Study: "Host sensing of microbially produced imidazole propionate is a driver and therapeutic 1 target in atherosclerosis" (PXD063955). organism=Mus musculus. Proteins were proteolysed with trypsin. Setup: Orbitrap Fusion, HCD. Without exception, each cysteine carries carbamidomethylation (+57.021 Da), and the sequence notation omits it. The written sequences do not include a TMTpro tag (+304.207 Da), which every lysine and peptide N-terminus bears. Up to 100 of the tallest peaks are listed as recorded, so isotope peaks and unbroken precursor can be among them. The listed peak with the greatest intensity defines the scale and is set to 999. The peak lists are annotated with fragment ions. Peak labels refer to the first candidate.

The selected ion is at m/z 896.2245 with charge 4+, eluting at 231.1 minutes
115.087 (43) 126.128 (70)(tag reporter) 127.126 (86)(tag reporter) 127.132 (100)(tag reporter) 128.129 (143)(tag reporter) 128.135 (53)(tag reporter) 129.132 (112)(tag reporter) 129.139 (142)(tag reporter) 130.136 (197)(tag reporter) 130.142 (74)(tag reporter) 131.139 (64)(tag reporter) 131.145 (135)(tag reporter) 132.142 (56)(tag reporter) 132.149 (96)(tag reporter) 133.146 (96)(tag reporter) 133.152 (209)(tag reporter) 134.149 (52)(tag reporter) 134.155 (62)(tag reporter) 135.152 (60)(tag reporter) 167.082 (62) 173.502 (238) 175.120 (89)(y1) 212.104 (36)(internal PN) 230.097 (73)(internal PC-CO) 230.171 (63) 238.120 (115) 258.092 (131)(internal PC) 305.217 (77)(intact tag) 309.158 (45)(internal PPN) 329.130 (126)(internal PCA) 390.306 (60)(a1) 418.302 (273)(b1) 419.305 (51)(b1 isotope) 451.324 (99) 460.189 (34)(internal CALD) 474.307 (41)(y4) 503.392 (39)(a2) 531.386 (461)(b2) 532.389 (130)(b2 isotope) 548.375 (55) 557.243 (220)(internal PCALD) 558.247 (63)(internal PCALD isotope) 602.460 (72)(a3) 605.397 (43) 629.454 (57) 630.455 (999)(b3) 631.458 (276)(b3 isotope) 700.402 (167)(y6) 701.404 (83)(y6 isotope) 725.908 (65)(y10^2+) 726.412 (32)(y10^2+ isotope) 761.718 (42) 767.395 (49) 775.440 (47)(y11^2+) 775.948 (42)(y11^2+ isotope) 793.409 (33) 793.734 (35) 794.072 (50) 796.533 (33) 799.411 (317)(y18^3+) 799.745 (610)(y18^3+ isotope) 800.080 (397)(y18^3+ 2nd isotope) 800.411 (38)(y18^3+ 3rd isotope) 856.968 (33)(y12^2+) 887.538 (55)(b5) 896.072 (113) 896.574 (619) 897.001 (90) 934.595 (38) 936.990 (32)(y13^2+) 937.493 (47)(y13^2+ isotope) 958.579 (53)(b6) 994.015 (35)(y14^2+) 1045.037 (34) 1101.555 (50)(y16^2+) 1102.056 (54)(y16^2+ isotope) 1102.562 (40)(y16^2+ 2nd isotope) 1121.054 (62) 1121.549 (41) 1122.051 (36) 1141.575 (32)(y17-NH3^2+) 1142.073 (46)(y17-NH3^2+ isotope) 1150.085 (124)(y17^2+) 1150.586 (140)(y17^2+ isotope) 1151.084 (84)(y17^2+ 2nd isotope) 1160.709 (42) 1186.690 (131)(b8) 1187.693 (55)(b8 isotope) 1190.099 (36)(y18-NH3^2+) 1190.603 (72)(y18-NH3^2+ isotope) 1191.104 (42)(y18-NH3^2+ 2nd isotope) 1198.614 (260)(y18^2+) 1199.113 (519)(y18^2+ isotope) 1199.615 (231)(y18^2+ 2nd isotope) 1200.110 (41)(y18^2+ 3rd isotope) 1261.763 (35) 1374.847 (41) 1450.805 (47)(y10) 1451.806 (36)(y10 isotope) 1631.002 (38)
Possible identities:
#1 LLVPCALDPPNTNCYVCASKPEVTVR: 0.99
Modified residues: only the fixed ones | Calculated mass: 3580.8701 Da | Precursor error: -0.3 ppm | Share of listed intensity explained: 81% | Backbone bonds with an ion: 16 of 25 | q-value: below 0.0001 | Protein: SUMO-activating enzyme subunit 2 (Uba2, Q9Z1F9) | Residues: 426-451 | Precursor neutral mass: 3580.869 Da | Stretches of unproven order: P4-C5, L7-D8, N11-T12, C17-K20, P21-E22, V23-V25